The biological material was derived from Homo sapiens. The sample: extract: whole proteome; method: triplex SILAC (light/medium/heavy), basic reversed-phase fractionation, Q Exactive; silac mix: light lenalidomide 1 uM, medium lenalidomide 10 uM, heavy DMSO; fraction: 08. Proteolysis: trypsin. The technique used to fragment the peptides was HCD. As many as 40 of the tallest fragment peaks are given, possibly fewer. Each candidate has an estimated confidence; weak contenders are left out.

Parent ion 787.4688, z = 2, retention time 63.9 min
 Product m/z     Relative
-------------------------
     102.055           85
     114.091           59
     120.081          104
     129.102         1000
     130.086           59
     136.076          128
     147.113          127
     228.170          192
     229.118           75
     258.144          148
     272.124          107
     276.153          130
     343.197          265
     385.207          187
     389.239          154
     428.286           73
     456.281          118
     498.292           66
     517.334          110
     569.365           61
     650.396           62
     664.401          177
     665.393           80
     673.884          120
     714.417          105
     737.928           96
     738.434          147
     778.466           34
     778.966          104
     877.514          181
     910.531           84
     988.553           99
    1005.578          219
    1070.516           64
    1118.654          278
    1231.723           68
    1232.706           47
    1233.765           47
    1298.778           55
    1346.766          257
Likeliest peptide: VKDILQNVFKLEK [confident, 99%]
PTMs: none; Elemental formula: C73H124N18O20; Theoretical neutral mass: 1572.9239 Da; Mass error: -0.6 ppm; Explained intensity: 82%; Bond coverage: 11 of 12; Source protein: ATP-dependent DNA helicase Q1 (RECQL, P46063); Protein positions: 79-91; Measured neutral mass: 1572.923 Da; Order taken from the database: N7-V8
Peak identities: Imm-E = 102.055, Imm-F = 120.081, y1-H2O = 129.102, y1-NH3 = 130.086, y1 = 147.113, b2 = 228.170, int. DI = 229.118, y2-H2O = 258.144, y2 = 276.153, b3 = 343.197, y3 = 389.239, a4 = 428.286, b4 = 456.281, y4 = 517.334, b5 = 569.365, y5 = 664.401, y11^2 = 673.884, b12^2 = 714.417, y12^2 = 737.928, y12^2 M+1 = 738.434, p-H2O^2 = 778.466, y7 = 877.514, b8 = 910.531, y8-NH3 = 988.553, y8 = 1005.578, y9 = 1118.654, b11 = 1298.778, y11 = 1346.766